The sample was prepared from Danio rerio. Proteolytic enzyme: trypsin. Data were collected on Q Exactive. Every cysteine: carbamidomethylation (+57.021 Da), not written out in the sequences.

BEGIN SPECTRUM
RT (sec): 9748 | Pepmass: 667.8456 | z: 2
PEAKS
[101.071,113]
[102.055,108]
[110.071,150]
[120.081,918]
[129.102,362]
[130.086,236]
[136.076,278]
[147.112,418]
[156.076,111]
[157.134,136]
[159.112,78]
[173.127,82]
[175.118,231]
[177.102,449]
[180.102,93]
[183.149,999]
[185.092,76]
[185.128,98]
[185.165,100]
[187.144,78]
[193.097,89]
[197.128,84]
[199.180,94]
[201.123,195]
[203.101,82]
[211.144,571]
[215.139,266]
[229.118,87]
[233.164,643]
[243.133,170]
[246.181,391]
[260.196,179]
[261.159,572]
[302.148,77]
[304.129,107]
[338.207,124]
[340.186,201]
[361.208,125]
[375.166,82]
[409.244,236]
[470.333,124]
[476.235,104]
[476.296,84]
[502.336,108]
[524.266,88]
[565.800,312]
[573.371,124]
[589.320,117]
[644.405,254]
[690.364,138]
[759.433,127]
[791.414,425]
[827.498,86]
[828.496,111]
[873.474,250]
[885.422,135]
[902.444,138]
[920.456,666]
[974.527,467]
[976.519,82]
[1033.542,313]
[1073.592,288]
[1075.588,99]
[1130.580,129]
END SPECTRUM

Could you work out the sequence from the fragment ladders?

The precursor at m/z 667.8456 with charge 2+ has a neutral mass of 1333.677 Da.

Reading from the C-terminal end, the y series starts at water plus a proton (19.018):
y1 147.112: +128.094 = K
y2 246.181: +99.069 = V
y3 361.208: +115.027 = D
y4 476.235: +115.027 = D
y5 589.320: +113.085 = L/I
y6 690.364: +101.044 = T
y7 791.414: +101.050 = T
y8 920.456: +129.042 = E
y9 1033.542: +113.086 = L/I
The whole peptide (MH+) lies 301.14 above the last y ion, matching a gap, not read here

These singly charged ions give only part of the sequence: (301.14 Da)LETTLDDVK. L stands for leucine or isoleucine, which have the same mass.

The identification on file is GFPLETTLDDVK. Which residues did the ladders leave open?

Gap 301.14 -> GFP (301.143)
The whole peptide comes to 1333.677 Da, against 1333.677 measured.

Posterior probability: 0.99
Annotation:
- 102.055: Imm-E
- 120.081: Imm-F
- 129.102: y1-H2O
- 130.086: y1-NH3
- 147.112: y1
- 177.102: a2
- 246.181: y2
- 302.148: b3
- 340.186: PLE internal
- 361.208: y3
- 476.235: y4
- 565.800: y10++
- 589.320: y5
- 690.364: y6
- 791.414: y7
- 902.444: y8-H2O
- 920.456: y8
- 1033.542: y9